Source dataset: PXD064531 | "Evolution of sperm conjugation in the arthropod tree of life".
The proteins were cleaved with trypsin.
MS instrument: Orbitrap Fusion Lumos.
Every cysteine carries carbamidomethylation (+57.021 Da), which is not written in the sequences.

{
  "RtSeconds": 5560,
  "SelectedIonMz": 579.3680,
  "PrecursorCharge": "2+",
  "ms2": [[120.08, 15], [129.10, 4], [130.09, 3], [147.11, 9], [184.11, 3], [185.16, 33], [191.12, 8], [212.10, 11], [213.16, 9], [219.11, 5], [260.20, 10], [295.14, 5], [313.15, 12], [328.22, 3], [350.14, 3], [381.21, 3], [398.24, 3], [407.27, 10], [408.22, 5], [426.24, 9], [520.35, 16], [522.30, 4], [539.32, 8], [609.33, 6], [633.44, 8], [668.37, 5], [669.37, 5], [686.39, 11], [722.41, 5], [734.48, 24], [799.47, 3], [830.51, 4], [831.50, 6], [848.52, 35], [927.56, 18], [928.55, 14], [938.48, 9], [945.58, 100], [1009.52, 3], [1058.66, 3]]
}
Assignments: 945.58 (y8); 848.52 (y7); 185.16 (a2); 734.48 (y6); 927.56 (y8-H2O); 520.35 (y4); 120.08 (Imm-F); 928.55 (y8-NH3); 313.15 (int(PNT)); 212.10 (int(PN)); 686.39 (int(PNTILF)); 407.27 (y3); 260.20 (y2); 426.24 (int(LPNT)); 147.11 (y1); 213.16 (b2); 539.32 (int(PNTIL)); 633.44 (y5); 831.50 (y7-NH3); 295.14 (int(PNT-H2O)); 129.10 (y1-H2O); 830.51 (y7-H2O); 130.09 (y1-NH3); 328.22 (int(TIL)); 184.11 (int(PN-CO)); 1058.66 (y9)
Best hit: VLPNTILFLK
How sure: 99%
PTMs: none | Elemental formula: C57H96N12O13 | Theoretical neutral mass: 1156.7220 Da | Intensity explained: 85% | Backbone bonds with an ion: 9 of 9 | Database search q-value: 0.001 | Measured neutral mass: 1156.721 Da | Stretches of unproven order: none
Likely co-fragmented peptide: FASEISFDLK (2+), giving 219.11 (b2); 522.30 (y4); 609.33 (y5); 722.41 (y6); 938.48 (y8); 1009.52 (y9)